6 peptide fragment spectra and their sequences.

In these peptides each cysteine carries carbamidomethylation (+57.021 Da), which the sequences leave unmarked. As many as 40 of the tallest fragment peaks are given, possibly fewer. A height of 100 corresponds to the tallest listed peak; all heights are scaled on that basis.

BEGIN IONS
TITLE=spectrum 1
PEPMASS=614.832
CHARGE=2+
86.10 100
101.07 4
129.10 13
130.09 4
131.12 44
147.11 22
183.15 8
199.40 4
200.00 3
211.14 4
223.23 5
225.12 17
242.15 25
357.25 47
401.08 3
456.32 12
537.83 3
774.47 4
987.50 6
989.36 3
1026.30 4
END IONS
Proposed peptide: LQTEWDVPLK
ID confidence: highly likely, 90%
Peak assignments:
- y1, 147.11
- y3, 357.25
- y4, 456.32
- b2, 242.15
- y1-H2O, 129.10
- y1-NH3, 130.09
- b2-NH3, 225.12
- int. PL-CO, 183.15
- int. PL, 211.14
- immonium L/I, 86.10
- immonium Q, 101.07

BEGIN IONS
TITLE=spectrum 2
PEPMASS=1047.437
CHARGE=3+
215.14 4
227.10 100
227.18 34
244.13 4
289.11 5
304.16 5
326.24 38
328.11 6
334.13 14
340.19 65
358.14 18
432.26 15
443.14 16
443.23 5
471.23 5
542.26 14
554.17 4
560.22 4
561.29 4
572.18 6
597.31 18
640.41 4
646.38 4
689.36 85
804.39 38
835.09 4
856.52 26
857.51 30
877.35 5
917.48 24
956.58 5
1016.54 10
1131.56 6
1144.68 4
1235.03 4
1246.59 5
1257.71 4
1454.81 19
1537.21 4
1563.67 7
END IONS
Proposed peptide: MAMPELPDDDEFWSDDDDVIDGAEKER
ID confidence: highly likely, 90%
Peak assignments:
- y2, 304.16
- y3, 432.26
- y4, 561.29
- y6, 689.36
- y7, 804.39
- y8, 917.48
- y9, 1016.54
- y10, 1131.56
- y11, 1246.59
- y14, 1563.67
- b3, 334.13
- b5, 560.22
- int. PDD, 328.11
- int. PEL, 340.19
- int. MPE, 358.14
- int. PDDD, 443.14
- int. PDDDE, 572.18

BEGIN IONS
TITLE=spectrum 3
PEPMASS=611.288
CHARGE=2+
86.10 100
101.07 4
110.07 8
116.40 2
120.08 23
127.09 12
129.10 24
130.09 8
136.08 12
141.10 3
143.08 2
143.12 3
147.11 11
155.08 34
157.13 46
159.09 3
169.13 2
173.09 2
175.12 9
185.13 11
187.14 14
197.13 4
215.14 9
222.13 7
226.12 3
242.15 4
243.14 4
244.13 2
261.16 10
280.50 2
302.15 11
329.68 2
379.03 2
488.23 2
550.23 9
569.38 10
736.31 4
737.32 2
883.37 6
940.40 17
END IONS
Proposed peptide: ALPGFWCENK
ID confidence: almost certain, 99%
Peak assignments:
- y1, 147.11
- y2, 261.16
- y4, 550.23
- y5, 736.31
- y6, 883.37
- y7, 940.40
- b2, 185.13
- y1-H2O, 129.10
- y1-NH3, 130.09
- y2-NH3, 244.13
- a2, 157.13
- int. PG-CO, 127.09
- int. PG, 155.08
- int. PGF, 302.15
- int. PGFW, 488.23
- immonium L/I, 86.10
- immonium F, 120.08
- immonium W, 159.09

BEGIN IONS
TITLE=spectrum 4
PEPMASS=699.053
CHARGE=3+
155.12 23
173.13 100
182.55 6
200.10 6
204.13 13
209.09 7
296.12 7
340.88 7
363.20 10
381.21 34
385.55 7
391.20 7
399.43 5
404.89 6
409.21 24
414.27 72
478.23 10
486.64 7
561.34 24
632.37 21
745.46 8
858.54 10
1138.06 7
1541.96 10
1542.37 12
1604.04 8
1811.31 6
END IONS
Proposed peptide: [Gln->pyro-Glu]-QPSISIESNVAQLLAFPLGK
ID confidence: highly likely, 90%
Peak assignments:
- y2, 204.13
- y4, 414.27
- y5, 561.34
- y6, 632.37
- y7, 745.46
- y8, 858.54
- b2, 209.09
- b3, 296.12
- b4, 409.21
- b4-H2O, 391.20
- b5-H2O, 478.23
- a4, 381.21
- int. AQ, 200.10

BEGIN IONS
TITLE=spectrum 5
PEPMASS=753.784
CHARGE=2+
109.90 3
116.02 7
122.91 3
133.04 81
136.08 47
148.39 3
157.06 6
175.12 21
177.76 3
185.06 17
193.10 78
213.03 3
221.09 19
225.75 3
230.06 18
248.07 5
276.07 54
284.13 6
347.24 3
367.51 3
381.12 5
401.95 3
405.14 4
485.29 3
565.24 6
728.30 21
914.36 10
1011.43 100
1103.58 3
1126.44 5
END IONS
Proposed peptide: GYCDPGEYCTER
ID confidence: almost certain, 99%
Peak assignments:
- y1, 175.12
- y4, 565.24
- y5, 728.30
- y7, 914.36
- y8, 1011.43
- y9, 1126.44
- b2, 221.09
- b3, 381.12
- a2, 193.10
- int. CD-CO, 248.07
- int. CD, 276.07
- int. PGE, 284.13
- immonium C(cam), 133.04
- immonium Y, 136.08

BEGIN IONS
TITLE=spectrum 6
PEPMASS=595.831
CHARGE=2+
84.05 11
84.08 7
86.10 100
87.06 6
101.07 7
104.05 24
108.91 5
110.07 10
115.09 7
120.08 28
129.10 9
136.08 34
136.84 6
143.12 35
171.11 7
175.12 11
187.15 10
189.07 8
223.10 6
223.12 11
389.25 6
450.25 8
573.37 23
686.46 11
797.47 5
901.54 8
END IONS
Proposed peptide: MGTSQLALLTR
ID confidence: almost certain, 99%
Peak assignments:
- y1, 175.12
- y3, 389.25
- y5, 573.37
- y6, 686.46
- y8, 901.54
- b2, 189.07
- immonium Q-NH3, 84.05
- immonium L/I, 86.10
- immonium Q, 101.07
- immonium M, 104.05

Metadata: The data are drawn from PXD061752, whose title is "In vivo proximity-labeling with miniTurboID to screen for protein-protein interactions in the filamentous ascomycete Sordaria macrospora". The sample comes from Sordaria macrospora. Proteins were digested with trypsin. The instrument in this experiment was Q Exactive HF. The peak lists were processed by MaxQuant, which moves fragments of known charge to their 1+ m/z.